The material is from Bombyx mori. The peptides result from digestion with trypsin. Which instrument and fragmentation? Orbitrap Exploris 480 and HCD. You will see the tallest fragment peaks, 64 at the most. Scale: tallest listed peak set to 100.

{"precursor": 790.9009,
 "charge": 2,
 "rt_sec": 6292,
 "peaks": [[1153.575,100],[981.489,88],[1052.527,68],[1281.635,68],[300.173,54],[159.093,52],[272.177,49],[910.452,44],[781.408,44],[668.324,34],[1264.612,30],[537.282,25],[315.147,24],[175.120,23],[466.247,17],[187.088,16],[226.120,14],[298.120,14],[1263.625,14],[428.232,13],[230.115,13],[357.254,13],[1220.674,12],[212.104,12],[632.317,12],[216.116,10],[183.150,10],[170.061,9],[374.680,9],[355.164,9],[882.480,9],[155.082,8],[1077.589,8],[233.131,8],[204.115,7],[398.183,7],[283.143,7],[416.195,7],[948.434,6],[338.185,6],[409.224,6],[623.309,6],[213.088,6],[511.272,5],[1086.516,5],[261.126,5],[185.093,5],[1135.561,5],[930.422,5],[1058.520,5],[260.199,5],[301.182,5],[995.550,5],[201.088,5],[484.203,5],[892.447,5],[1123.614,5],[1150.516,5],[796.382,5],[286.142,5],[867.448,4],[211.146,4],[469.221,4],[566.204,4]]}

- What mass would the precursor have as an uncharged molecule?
  Evaluating 2 × (m/z − 1.00728) gives 1579.787 Da.

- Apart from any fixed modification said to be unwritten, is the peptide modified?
  Nope.

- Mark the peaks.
  m/z 175.120: y1
m/z 338.185: y2
m/z 409.224: y3
m/z 466.247: y4
m/z 537.282: y5
m/z 668.324: y6
m/z 781.408: y7
m/z 910.452: y8
m/z 981.489: y9
m/z 1052.527: y10
m/z 1153.575: y11
m/z 1281.635: y12
m/z 300.173: b2
m/z 428.232: b3
m/z 892.447: y8-H2O
m/z 1135.561: y11-H2O
m/z 1263.625: y12-H2O
m/z 1264.612: y12-NH3
m/z 632.317: y12-H2O^2+
m/z 511.272: b4-H2O
m/z 272.177: a2
m/z 201.088: int(AE)
m/z 212.104: int(QT-H2O)
m/z 230.115: int(QT)
m/z 315.147: int(WQ)
m/z 398.183: int(WQT-H2O)
m/z 416.195: int(WQT)
m/z 159.093: imm(W)

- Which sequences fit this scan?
  IWQTAAELMAGAYR
Estimated confidence: near certain, 98%

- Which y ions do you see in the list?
  y1, y2, y3, y4, y5, y6, y7, y8, y9, y10, y11 and y12.

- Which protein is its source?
  Multifunctional fusion protein (101741966, A0A8R1WLM8), residues 127 to 140.

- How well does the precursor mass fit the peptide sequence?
  The calculated m/z equals 790.8981; accordingly, the error equals +3.5 ppm.

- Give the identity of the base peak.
  Peak m/z 1153.575 -> y11: the last 11 residues (TAAELMAGAYR), charge 1+.